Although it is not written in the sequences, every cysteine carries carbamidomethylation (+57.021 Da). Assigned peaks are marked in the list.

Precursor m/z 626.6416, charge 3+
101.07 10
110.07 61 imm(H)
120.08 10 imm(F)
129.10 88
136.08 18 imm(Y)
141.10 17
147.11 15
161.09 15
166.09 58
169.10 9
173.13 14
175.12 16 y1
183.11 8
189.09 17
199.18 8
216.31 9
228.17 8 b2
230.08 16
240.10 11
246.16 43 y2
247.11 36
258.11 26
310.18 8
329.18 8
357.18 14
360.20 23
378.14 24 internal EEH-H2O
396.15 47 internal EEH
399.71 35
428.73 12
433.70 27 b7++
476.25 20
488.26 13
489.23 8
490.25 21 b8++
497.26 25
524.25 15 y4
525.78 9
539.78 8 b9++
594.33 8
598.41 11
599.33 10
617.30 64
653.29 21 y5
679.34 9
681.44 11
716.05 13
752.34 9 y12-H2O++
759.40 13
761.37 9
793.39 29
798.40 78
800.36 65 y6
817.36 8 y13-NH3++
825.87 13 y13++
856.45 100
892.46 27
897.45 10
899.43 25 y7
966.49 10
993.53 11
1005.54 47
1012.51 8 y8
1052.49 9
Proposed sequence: VKEEEHNLVFEYDAR (0.99)
Formula: C83H124N22O28
Calculated monoisotopic mass: 1876.8955 Da
Intensity explained: 31%
Bonds covered: 8 of 14
Protein: GRIP and coiled-coil domain-containing protein 2 (Gcc2, Q8CHG3)
Position in protein: 784-798
Residues the ladder does not order: V1-K2, E3-N7, Y12-D13
Probable co-eluting peptide: VM[Oxidation]LVNSMNTVK, 2+, precursor 626.32. Ions: y1 147.11, b2 247.11, b3 360.20, y6 679.34, y7 793.39, y8 892.46, y9 1005.54

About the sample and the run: The biological source of the sample is Mus musculus. Experimental condition: genotype: wild type; health: healthy. Digestion enzyme: trypsin. The spectra come from Q Exactive HF-X, and fragmentation was by HCD.